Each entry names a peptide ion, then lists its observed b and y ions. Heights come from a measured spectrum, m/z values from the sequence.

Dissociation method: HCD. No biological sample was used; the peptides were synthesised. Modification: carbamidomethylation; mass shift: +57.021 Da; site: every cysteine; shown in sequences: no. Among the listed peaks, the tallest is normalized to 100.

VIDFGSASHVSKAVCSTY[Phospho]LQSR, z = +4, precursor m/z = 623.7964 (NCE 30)
peak 175.1190 4 (y1), peak 213.1598 26 (b2), peak 262.1510 3 (y2)
peak 328.1867 8 (b3), peak 390.2096 4 (y3), peak 503.2936 5 (y4)
peak 547.7205 12 (y8^2+), peak 572.6027 4 (y14^3+), peak 597.2546 2 (y9^2+)
peak 625.2924 4 (y16^3+), peak 654.3030 5 (y17^3+), peak 673.3102 26 (y18^3+)
peak 696.8207 4 (y11^2+), peak 722.3330 30 (y19^3+), peak 740.3367 10 (y12^2+)
peak 746.3233 8 (y5), peak 760.6754 100 (y20^3+), peak 789.8709 10 (y13^2+)
peak 798.3701 17 (y21^3+), peak 847.3710 9 (y6), peak 858.4004 14 (y14^2+)
peak 901.9164 11 (y15^2+), peak 934.4030 20 (y7), peak 937.4349 8 (y16^2+)
peak 980.9510 4 (y17^2+), peak 1009.4617 23 (y18^2+), peak 1094.4336 12 (y8)
peak 1193.5021 3 (y9), peak 1264.5392 3 (y10)

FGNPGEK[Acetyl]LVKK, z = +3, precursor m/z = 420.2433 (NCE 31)
peak 147.1128 14 (y1), peak 205.0972 14 (b2), peak 275.2078 12 (y2)
peak 319.1401 7 (b3), peak 329.2365 1 (y5^2+), peak 374.2762 5 (y3)
peak 422.2686 6 (y7^2+), peak 470.7949 100 (y8^2+), peak 487.3603 6 (y4)
peak 527.8164 3 (y9^2+), peak 556.3271 6 (y10^2+), peak 602.2569 1 (b6)
peak 657.4658 7 (y5), peak 786.5084 5 (y6), peak 843.5298 18 (y7)
peak 940.5826 15 (y8)

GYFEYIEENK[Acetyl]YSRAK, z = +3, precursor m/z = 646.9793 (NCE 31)
peak 147.1128 5 (y1), peak 218.1499 3 (y2), peak 221.0921 24 (b2)
peak 312.6768 1 (y5^2+), peak 368.1605 9 (b3), peak 374.2510 5 (y3)
peak 397.7296 1 (y6^2+), peak 454.7511 4 (y7^2+), peak 461.2831 15 (y4)
peak 497.2031 3 (b4), peak 519.2723 7 (y8^2+), peak 583.7936 29 (y9^2+)
peak 624.3464 24 (y5), peak 640.3357 45 (y10^2+), peak 721.8674 100 (y11^2+)
peak 786.3887 55 (y12^2+), peak 794.4519 12 (y6), peak 859.9229 80 (y13^2+)
peak 908.4948 23 (y7), peak 1037.5375 28 (y8), peak 1166.5801 45 (y9)
peak 1279.6641 12 (y10), peak 1442.7274 7 (y11)

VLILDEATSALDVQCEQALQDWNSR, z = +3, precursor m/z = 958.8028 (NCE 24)
peak 175.1190 12 (y1), peak 213.1598 42 (b2), peak 262.1510 28 (y2)
peak 326.2438 40 (b3), peak 376.1939 44 (y3), peak 403.1830 3 (y6^2+)
peak 439.3279 13 (b4), peak 459.7250 3 (y7^2+), peak 495.2436 2 (y8^2+)
peak 554.3548 8 (b5), peak 559.2729 7 (y9^2+), peak 562.2732 35 (y4)
peak 623.7942 3 (y10^2+), peak 677.3002 87 (y5), peak 683.3974 13 (b6)
peak 703.8095 12 (y11^2+), peak 754.4345 22 (b7), peak 767.8388 19 (y12^2+)
peak 805.3588 100 (y6), peak 817.3730 6 (y13^2+), peak 855.4822 18 (b8)
peak 874.8865 3 (y14^2+), peak 918.4428 73 (y7), peak 931.4285 7 (y15^2+)
peak 942.5142 7 (b9), peak 966.9471 2 (y16^2+), peak 989.4799 59 (y8)
peak 1010.4631 4 (y17^2+), peak 1013.5513 22 (b10), peak 1060.9869 7 (y18^2+)
peak 1096.5055 2 (y19^2+), peak 1117.5385 26 (y9), peak 1126.6354 20 (b11)
peak 1218.5403 2 (y21^2+), peak 1241.6624 28 (b12), peak 1246.5811 22 (y10)
peak 1275.0823 6 (y22^2+), peak 1331.6243 2 (y23^2+), peak 1340.7307 15 (b13)
peak 1406.6117 30 (y11), peak 1468.7893 7 (b14), peak 1534.6703 12 (y12)
peak 1628.8199 4 (b15), peak 1633.7388 3 (y13), peak 1748.7656 3 (y14)

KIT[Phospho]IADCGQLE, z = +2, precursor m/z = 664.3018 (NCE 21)
peak 148.0604 15 (y1), peak 242.1863 4 (b2), peak 261.1445 52 (y2)
peak 389.2031 2 (y3), peak 423.2003 1 (b3), peak 446.2245 3 (y4)
peak 470.2039 3 (b8^2+), peak 534.2332 37 (b9^2+), peak 536.2844 11 (b4)
peak 590.7752 31 (b10^2+), peak 606.2552 3 (y5), peak 607.3215 9 (b5)
peak 721.2821 5 (y6), peak 722.3484 10 (b6), peak 792.3193 12 (y7)
peak 882.3791 11 (b7), peak 939.4006 7 (b8), peak 1067.4591 100 (b9)
peak 1086.4174 1 (y9), peak 1180.5432 16 (b10)

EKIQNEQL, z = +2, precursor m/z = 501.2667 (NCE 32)
peak 132.1019 42 (y1), peak 258.1448 9 (b2), peak 260.1605 14 (y2)
peak 371.2289 29 (b3), peak 371.6901 100 (b6^2+), peak 499.2875 10 (b4)
peak 742.3730 70 (b6), peak 870.4316 15 (b7)

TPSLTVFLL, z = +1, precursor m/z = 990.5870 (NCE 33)
peak 199.1077 38 (b2), peak 245.1860 14 (y2), peak 286.1397 45 (b3)
peak 399.2238 100 (b4), peak 500.2715 62 (b5), peak 599.3399 35 (b6)
peak 746.4083 21 (b7)

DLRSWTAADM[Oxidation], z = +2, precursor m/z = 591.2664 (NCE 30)
peak 166.0532 96 (y1), peak 229.1183 7 (b2), peak 281.0802 100 (y2)
peak 352.1173 31 (y3), peak 385.2194 9 (b3), peak 415.7114 2 (b7^2+)
peak 423.1544 12 (y4), peak 451.2299 3 (b8^2+), peak 472.2514 6 (b4)
peak 508.7434 5 (b9^2+), peak 524.2021 5 (y5), peak 658.3307 17 (b5)
peak 759.3784 30 (b6), peak 830.4155 53 (b7), peak 901.4526 75 (b8)
peak 1016.4796 56 (b9)